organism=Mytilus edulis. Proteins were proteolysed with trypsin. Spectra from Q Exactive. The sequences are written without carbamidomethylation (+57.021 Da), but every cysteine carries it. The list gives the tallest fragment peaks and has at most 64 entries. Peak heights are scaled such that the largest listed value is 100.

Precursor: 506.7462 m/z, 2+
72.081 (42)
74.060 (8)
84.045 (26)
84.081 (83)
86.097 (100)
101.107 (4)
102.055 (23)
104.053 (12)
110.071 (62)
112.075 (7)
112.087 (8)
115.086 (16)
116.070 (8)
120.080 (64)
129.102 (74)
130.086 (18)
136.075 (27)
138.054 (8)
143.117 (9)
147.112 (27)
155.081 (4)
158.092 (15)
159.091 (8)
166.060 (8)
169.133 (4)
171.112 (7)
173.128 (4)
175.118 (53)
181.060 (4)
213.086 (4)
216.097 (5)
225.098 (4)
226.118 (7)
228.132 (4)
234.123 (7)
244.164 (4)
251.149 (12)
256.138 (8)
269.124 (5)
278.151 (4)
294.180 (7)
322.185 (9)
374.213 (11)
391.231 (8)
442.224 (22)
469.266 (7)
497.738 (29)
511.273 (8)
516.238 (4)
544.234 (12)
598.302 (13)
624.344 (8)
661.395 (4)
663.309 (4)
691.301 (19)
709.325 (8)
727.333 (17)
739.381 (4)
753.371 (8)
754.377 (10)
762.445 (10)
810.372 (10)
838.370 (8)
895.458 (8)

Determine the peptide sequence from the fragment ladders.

The neutral mass of the precursor (m/z 506.7462, 2+) is 1011.478 Da.

y ladder from the C-terminus, baseline water + proton = 19.018:
y1 175.118: +156.100 = R
y2 322.185: +147.067 = F
y4 598.302: +276.117 = a gap consistent with E + F
y5 727.333: +129.031 = E
Gap between the last y ion and the whole peptide (MH+): 285.15 = a gap consistent with E + R, or V + W

b series, N-terminal residue first, counted from a proton (1.007):
b(n) 544.234: +543.227 = a gap that this step does not resolve
b(n) 691.301: +147.067 = F
b(n) 838.370: +147.069 = F
Remainder from the last b ion to MH+ minus water: 156.10 = R

b 544.234 plus y 598.302 differs from the neutral mass plus two protons by 129.04 = E

Partial sequence: [gap 285.15]EEFFR.

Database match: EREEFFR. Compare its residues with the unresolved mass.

The gap of 285.15 is ER, calculated 285.144.
Calculated mass 1011.477 Da; observed 1011.478 Da.

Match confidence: 0.99
Fragment matches: [(120.08, "F immonium"), (175.12, "y1"), (497.74, "parent-H2O 2+"), (84.05, "E-H2O immonium"), (102.06, "a1"), (442.22, "y6 2+"), (691.30, "b5"), (727.33, "y5"), (158.09, "y1-NH3"), (598.30, "y4"), (544.23, "b4"), (810.37, "a6"), (322.19, "y2"), (709.33, "y5-H2O"), (112.09, "R-NH3 immonium"), (838.37, "b6"), (269.12, "b2-NH3"), (663.31, "a5"), (516.24, "a4")]